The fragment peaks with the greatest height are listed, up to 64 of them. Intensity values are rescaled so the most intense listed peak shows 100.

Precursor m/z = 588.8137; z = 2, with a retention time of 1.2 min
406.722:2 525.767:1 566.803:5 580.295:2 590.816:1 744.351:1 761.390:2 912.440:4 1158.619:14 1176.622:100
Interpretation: RVEEETK[Carbamidomethyl]TK
Reliability: low, 40%
Lower-ranked matches: nothing close
Identified fragments: prec+ 1176.622; b(7)-NH3+ 912.440; prec-NH3++ 580.295; b(6)+ 744.351

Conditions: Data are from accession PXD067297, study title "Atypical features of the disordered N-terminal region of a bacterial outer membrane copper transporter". The sample under study is from Caulobacter vibrioides NA1000. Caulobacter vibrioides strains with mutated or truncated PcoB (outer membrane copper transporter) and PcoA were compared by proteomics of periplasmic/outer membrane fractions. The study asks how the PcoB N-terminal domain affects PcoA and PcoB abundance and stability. Experimental condition: strain: NA1000; medium: PYE. Protease used: trypsin. Run on timsTOF Pro.